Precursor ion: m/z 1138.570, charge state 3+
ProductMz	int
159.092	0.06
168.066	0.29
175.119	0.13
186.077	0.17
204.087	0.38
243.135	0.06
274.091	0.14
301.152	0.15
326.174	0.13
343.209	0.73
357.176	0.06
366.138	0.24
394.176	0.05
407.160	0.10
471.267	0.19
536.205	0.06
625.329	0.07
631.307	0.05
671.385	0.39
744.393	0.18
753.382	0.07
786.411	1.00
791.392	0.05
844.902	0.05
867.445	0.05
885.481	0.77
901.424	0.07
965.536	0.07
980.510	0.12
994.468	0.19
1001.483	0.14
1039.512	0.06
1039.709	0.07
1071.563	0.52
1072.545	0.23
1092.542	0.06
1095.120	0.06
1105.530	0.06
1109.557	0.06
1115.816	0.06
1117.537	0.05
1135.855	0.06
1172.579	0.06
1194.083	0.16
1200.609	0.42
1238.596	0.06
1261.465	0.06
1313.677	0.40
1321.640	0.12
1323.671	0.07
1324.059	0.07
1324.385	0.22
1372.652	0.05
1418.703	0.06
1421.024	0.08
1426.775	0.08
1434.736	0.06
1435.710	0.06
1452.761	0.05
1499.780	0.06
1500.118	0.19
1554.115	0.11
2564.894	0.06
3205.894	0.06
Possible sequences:
#1 SVNPNLQNLEETIEYNEILEWVN(+0.98)SLQPAR (confidence 99%)
Molecular formula: C150H233N39O52; Monoisotopic mass: 3412.6787 Da; Explained intensity: 58%; Backbone bonds with an ion: 18 of 28
Fragment annotation: 159.092 [imm(W)] | 175.119 [y1] | 243.135 [int. LE] | 301.152 [b3] | 343.209 [y3] | 357.176 [int. NLE] | 407.160 [int. EYN] | 471.267 [y4] | 625.329 [b6] | 671.385 [y6] | 753.382 [b7] | 786.411 [y7] | 867.445 [b8] | 885.481 [y8] | 980.510 [b9] | 1071.563 [y9] | 1092.542 [b10-17] | 1109.557 [b10] | 1200.609 [y10] | 1238.596 [b11] | 1313.677 [y11] | 1321.640 [b12-18] | 1426.775 [y12] | 1434.736 [b13-18] | 1435.710 [b13-17] | 1452.761 [b13]

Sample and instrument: Sample from Homo sapiens. Experimental condition: strain: HEK293T; material: virus-like particles; genotype: GAG-RNF41 bait. The enzyme used for digestion was trypsin. Precursor fragmentation: HCD.